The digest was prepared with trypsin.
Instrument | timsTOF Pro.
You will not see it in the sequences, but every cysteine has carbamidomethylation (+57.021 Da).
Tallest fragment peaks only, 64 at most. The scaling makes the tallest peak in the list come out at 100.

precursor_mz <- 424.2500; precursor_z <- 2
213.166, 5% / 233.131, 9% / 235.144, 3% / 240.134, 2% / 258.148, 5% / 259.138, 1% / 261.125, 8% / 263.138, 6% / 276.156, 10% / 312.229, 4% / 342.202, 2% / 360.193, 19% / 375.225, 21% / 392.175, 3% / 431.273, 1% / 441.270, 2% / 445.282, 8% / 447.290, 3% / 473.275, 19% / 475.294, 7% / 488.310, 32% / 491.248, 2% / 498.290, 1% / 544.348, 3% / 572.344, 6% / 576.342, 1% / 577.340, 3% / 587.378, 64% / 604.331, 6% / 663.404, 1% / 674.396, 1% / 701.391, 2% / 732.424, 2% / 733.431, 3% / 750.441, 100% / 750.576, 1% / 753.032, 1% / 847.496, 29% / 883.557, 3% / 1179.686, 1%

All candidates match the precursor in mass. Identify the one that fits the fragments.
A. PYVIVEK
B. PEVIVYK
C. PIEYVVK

A

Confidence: 99%
Explained peaks:
- a2, 233.131
- int(YV-CO), 235.144
- y2-H2O, 258.148
- b2, 261.125
- int(YV), 263.138
- y2, 276.156
- int(VIV), 312.229
- int(IVE), 342.202
- b3, 360.193
- y3, 375.225
- int(VIVE), 441.270
- a4, 445.282
- b4, 473.275
- int(YVIV), 475.294
- y4, 488.310
- a5, 544.348
- b5, 572.344
- y5, 587.378
- b6, 701.391
- y6-H2O, 732.424
- y6, 750.441
- precursor, 847.496